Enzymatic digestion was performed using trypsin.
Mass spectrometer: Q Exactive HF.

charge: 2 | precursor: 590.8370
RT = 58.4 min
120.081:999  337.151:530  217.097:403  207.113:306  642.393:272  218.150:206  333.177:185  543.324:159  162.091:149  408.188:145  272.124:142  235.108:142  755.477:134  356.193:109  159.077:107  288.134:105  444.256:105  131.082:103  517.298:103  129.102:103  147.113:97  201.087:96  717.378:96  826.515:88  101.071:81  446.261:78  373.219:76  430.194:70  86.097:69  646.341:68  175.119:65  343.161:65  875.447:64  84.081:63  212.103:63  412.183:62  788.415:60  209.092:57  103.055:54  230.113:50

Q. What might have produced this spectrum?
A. EPQAIVVAPTR - 99%

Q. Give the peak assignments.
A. 86.10 = L/I immonium, 101.07 = Q immonium, 175.12 = y1, 209.09 = b2-18, 337.15 = b3-18, 356.19 = y3-17, 373.22 = y3, 408.19 = b4-18, 444.26 = y4, 543.32 = y5, 642.39 = y6, 755.48 = y7, 826.52 = y8
Likely interfering peptide: FSASAAEAIDAK, charge 2, m/z 590.80; its peaks: 147.11 = y1, 218.15 = y2, 235.11 = b2, 333.18 = y3, 446.26 = y4, 517.30 = y5, 646.34 = y6, 717.38 = y7, 788.42 = y8, 875.45 = y9